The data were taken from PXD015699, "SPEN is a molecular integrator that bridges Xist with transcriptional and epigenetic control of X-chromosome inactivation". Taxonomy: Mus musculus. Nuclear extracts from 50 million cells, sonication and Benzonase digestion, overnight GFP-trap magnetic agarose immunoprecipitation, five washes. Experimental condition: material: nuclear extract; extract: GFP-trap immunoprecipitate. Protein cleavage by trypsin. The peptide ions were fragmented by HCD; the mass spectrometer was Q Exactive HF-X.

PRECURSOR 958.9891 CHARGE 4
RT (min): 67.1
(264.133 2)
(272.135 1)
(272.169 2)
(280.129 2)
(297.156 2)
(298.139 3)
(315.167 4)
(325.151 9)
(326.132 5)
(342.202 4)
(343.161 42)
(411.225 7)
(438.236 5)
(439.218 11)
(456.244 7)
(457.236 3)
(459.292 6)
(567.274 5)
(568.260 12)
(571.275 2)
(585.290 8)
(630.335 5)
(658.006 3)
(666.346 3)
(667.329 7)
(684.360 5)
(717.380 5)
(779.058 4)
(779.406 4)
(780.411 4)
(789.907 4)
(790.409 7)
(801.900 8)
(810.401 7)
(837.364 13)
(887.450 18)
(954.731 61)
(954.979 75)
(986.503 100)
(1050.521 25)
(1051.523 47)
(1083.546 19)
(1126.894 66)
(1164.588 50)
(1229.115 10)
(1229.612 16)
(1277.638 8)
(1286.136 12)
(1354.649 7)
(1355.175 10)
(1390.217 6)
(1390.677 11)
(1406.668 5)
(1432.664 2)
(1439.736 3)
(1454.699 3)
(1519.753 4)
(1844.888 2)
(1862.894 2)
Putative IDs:
#1 QDVIEVIEKAHNNELEPTPGNTLRQTFENQVNR (high, 90%)
Modifications: none
Chemical formula: C163H262N50O57
Calculated mass: 3831.9140 Da
Protein's organism: Mus musculus
Observed mass: 3831.927 Da
Peak identities: 630.335 [y5]; 887.450 [y15²⁺]; 986.503 [y17²⁺]; 658.006 [y17³⁺]; 1229.115 [y21²⁺]; 1286.136 [y22²⁺]; 1354.649 [y23²⁺]; 1050.521 [y27³⁺]; 1083.546 [y28³⁺]; 343.161 [b3]; 456.244 [b4]; 585.290 [b5]; 684.360 [b6]; 810.401 [b14²⁺]; 1164.588 [b21²⁺]; 272.135 [y2-NH3]; 1277.638 [y22-NH3²⁺]; 325.151 [b3-H2O]; 326.132 [b3-NH3]; 438.236 [b4-H2O]; 439.218 [b4-NH3]; 567.274 [b5-H2O]; 568.260 [b5-NH3]; 666.346 [b6-H2O]; 667.329 [b6-NH3]; 780.411 [b7-NH3]; 801.900 [b14-NH3²⁺]; 1844.888 [b16-NH3]; 315.167 [a3]; 954.731 [precursor-NH3⁴⁺]; 342.202 [internal VIE]; 954.979 [precursor-NH3⁴⁺ isotope]; 1229.612 [y21²⁺ isotope]